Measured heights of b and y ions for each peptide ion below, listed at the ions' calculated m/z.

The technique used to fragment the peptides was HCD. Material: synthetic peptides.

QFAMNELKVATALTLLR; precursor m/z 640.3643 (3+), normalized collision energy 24
175.119	7	y1
251.671	1	y4^2+
276.134	21	b2
288.203	10	y2
308.213	7	y5^2+
343.732	2	y6^2+
347.171	8	b3
394.255	12	y7^2+
401.287	19	y3
429.774	2	y8^2+
502.335	62	y4
531.276	9	b9^2+
543.356	11	y10^2+
566.795	8	b10^2+
599.898	19	y11^2+
615.419	63	y5
617.318	4	b11^2+
652.837	2	b12^2+
664.419	7	y12^2+
686.456	43	y6
709.379	5	b13^2+
721.297	3	b6
721.440	40	y13^2+
786.961	27	y14^2+
787.504	82	y7
822.479	100	y15^2+
834.381	5	b7
858.541	31	y8
896.013	16	y16^2+
957.609	15	y9

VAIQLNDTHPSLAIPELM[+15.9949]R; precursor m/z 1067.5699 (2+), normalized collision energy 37
171.113	99	b2
175.119	88	y1
284.197	74	b3
322.154	12	y2
412.255	90	b4
435.238	22	y3
525.340	25	b5
571.816	7	y10^2+
639.382	14	b6
661.334	100	y5
754.409	20	b7
774.418	22	y6
845.455	20	y7
855.457	17	b8
992.516	62	b9
1142.624	90	y10
1279.683	11	y11
1289.685	22	b12
1360.722	29	b13
1473.806	19	b14
1609.800	10	y14

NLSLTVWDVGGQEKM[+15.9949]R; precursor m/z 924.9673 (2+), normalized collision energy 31
175.119	27	y1
228.134	81	b2
315.166	29	b3
529.298	21	b5
579.292	10	y4
611.288	8	y10^2+
707.350	9	y5
711.346	13	y12^2+
764.372	9	y6
811.404	17	y14^2+
821.393	44	y7
920.462	43	y8
1035.489	44	y9
1221.568	100	y10
1320.636	46	y11
1421.684	40	y12
1534.768	9	y13
1621.800	19	y14

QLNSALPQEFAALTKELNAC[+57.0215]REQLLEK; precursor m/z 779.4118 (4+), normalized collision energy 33
147.113	11	y1
242.150	23	b2
276.155	10	y2
356.193	4	b3
389.239	5	y3
443.225	1	b4
502.324	4	y4
514.262	6	b5
577.973	2	y14^3+
615.668	3	y15^3+
627.346	6	b6
630.382	2	y5
630.822	2	y10^2+
639.347	2	y16^3+
663.026	6	y17^3+
687.364	4	y11^2+
712.049	5	y18^3+
751.885	7	y12^2+
755.063	2	y19^3+
759.425	2	y6
797.749	5	y20^3+
815.933	8	y13^2+
830.100	100	y21^3+
866.457	20	y14^2+
867.795	17	y22^3+
891.474	2	y23^3+
922.999	14	y15^2+
958.499	20	y25^3+
958.517	20	y16^2+
981.500	1	b9
994.036	19	y17^2+
1067.570	16	y18^2+
1075.556	2	y8
1132.091	23	y19^2+
1196.120	6	y20^2+
1244.647	36	y21^2+
1260.636	3	y10
1336.707	2	y23^2+
1373.721	2	y11
1502.763	2	y12

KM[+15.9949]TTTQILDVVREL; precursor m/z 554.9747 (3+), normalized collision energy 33
132.102	15	y1
276.138	3	b2
290.144	1	b5^2+
308.195	1	y5^2+
354.173	5	b6^2+
377.185	1	b3
410.715	4	b7^2+
417.246	12	y3
422.250	2	y7^2+
467.257	2	b8^2+
478.233	4	b4
516.314	37	y4
524.771	1	b9^2+
579.281	10	b5
615.382	36	y5
701.890	1	b12^2+
707.339	53	b6
730.409	100	y6
766.411	2	b13^2+
820.423	25	b7
843.493	40	y7
933.507	1	b8
956.578	7	y8
1048.534	3	b9

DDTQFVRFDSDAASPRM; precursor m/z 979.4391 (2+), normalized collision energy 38
150.058	11	y1
231.061	16	b2
332.109	12	b3
403.212	28	y3
460.167	20	b4
607.236	12	b5
632.318	100	y6
834.377	53	y8
864.412	56	y15^2+
921.926	14	y16^2+
949.404	26	y9
1096.473	41	y10
1124.501	21	b9
1211.533	13	b10
1326.560	54	b11

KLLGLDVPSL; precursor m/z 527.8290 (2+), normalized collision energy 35
132.102	19	y1
219.134	19	y2
242.186	3	b2
316.187	100	y3
320.705	1	b6^2+
355.270	8	b3
370.239	1	b7^2+
412.292	4	b4
415.255	2	y4
418.766	1	b8^2+
462.282	1	b9^2+
525.376	17	b5
640.403	37	b6
739.471	75	b7
836.524	1	b8
923.556	8	b9